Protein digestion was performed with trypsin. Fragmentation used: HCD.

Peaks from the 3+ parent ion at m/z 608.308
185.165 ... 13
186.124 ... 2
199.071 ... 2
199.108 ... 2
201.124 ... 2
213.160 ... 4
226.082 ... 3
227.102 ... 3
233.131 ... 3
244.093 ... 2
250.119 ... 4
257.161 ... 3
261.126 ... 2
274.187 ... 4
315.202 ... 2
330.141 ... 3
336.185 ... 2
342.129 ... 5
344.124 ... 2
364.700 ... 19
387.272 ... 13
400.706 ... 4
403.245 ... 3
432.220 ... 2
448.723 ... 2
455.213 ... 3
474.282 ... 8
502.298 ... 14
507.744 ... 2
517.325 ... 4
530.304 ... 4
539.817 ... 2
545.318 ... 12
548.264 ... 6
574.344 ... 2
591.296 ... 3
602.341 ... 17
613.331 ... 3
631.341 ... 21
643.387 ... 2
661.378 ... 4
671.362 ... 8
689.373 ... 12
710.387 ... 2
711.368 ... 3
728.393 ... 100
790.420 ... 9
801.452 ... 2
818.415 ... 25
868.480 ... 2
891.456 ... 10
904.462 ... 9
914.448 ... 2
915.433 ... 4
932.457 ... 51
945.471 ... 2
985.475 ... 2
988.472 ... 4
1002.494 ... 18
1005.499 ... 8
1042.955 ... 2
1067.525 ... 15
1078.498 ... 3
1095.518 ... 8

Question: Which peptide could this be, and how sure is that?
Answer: RVFAAGSENYPEDIVR 99%

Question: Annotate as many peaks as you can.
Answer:
  185.165 int(IV-CO)
  199.108 int(PE-CO)
  213.160 int(IV)
  226.082 int(EN-H2O)
  227.102 int(PE)
  244.093 int(EN)
  257.161 y2-NH3
  261.126 int(YP)
  274.187 y2
  336.185 b7-H2O++
  342.129 int(PED)
  364.700 y6++
  387.272 y3
  400.706 b8-H2O++
  403.245 b3
  455.213 int(PEDI)
  474.282 b4
  502.298 y4
  517.325 a5
  545.318 b5
  548.264 b10++
  574.344 a6
  602.341 b6
  613.331 y5-H2O
  631.341 y5
  661.378 a7
  671.362 b7-H2O
  689.373 b7
  710.387 y6-H2O
  711.368 y6-NH3
  728.393 y6
  790.420 a8
  818.415 b8
  891.456 y7
  904.462 a9
  914.448 b9-H2O
  915.433 b9-NH3
  932.457 b9
  988.472 y8-NH3
  1005.499 y8
  1067.525 a10
  1078.498 b10-NH3
  1095.518 b10

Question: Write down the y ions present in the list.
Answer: y2, y3, y4, y5, y6, y7 and y8.

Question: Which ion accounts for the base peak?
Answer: Peak at m/z 728.393, assigned y6: the last 6 residues (PEDIVR), charge 1+.

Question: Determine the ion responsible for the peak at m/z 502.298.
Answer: m/z 502.298 = y4; the last 4 residues (DIVR), charge 1+.